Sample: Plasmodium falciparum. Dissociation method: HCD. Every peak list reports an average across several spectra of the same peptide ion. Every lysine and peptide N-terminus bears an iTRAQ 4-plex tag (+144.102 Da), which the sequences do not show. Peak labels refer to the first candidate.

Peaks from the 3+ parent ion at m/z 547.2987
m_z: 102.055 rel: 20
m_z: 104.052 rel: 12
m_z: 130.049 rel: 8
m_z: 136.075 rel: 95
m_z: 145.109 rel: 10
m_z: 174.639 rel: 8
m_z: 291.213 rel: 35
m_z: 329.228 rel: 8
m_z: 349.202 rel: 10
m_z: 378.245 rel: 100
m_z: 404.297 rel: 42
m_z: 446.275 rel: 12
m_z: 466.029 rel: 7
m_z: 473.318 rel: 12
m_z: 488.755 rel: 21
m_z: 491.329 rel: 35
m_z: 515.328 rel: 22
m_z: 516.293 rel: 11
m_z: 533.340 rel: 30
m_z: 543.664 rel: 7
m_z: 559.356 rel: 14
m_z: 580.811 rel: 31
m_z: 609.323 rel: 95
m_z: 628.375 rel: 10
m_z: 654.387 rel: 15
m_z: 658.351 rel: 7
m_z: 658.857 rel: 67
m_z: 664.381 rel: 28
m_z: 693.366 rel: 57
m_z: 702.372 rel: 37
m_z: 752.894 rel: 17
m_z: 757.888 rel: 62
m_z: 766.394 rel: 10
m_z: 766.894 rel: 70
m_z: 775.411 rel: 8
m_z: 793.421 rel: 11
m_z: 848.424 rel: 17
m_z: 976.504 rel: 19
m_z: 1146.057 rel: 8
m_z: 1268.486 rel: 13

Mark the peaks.
* 291.213 = y1 +K
* 404.297 = y2 +I
* 533.340 = y3 +E
* 664.381 = y4 +M
* 793.421 = y5 +E
* 446.275 = b3 +SLT
* 559.356 = b4 +L
* 976.504 = b8
* 515.328 = y3-H2O
* 775.411 = y5-H2O
* 628.375 = b5-H2O
* 102.055 = imm. E
* 104.052 = imm. M
* 145.109 = tag ion

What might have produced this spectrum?
SLTLSSNEMEIK (0.99)